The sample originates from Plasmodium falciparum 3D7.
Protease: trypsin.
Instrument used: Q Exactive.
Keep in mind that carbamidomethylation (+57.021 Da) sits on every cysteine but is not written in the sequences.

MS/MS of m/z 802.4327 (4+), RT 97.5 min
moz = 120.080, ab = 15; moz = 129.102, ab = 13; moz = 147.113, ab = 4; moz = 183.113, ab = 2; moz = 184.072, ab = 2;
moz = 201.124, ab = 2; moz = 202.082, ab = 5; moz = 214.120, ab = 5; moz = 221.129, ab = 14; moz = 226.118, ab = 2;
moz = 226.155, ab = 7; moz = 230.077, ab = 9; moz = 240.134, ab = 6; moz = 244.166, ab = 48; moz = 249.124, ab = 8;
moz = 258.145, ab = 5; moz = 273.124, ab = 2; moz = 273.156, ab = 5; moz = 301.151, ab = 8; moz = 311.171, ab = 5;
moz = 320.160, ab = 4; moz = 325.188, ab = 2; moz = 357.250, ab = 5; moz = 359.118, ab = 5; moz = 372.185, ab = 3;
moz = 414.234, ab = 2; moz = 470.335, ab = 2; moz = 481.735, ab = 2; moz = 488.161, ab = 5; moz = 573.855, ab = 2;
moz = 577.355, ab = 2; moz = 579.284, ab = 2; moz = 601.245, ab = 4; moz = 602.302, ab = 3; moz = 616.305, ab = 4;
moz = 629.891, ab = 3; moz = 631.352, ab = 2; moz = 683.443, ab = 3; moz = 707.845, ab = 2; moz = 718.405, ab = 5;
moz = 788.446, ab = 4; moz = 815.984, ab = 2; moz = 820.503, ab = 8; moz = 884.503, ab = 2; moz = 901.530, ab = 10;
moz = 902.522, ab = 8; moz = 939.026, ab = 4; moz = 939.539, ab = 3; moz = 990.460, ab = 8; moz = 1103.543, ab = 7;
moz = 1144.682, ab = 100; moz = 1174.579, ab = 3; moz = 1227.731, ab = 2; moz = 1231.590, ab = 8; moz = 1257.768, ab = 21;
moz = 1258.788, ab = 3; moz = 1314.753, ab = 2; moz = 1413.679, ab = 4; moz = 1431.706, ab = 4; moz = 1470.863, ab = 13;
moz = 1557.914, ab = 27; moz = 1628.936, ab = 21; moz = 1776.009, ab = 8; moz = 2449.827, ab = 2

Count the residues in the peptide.
Peptide length = 30 residues.

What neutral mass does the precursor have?
A neutral mass of 3205.702 Da follows from (m/z − 1.00728) × 4.

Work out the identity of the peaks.
y1 +K at 147.113, y2 +P at 244.166, y3 +L at 357.250, y4 +L at 470.335, y6 +NV at 683.443, y7 +H at 820.503, y10 +PNI at 1144.682, y11 +L at 1257.768, y14 +GGV at 1470.863, y15 +S at 1557.914, y16 +A at 1628.936, y17 +F at 1776.009, y18++ +T at 939.026, b2 +ND at 230.077, b3 +E at 359.118, b4 +E at 488.161, b5 +L at 601.245, b8 +NKF at 990.460, b9 +L at 1103.543, b10 +A at 1174.579, b11 +G at 1231.590, b11++ at 616.305, b13 +VT at 1431.706, y1-H2O at 129.102, y2-H2O at 226.155, b10-NH3++ at 579.284, b13-H2O at 1413.679, b13-NH3++ at 707.845, a2 at 202.082, int. VT-H2O at 183.113, int. VT at 201.124, int. NV at 214.120, int. TF-CO at 221.129, int. GVT-H2O at 240.134, int. TF at 249.124, int. GVT at 258.145, int. SGGV at 301.151, int. TFA at 320.160, int. LPN at 325.188, imm(F) at 120.080

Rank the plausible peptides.
NDEELNKFLAGVTFASGGVLPNIHNVLLPK - 99%

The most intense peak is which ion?
The m/z 1144.682 peak is y10, meaning the last 10 residues (PNIHNVLLPK), charge 1+.

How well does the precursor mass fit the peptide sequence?
We calculate m/z 802.4357, so the error is -3.7 ppm.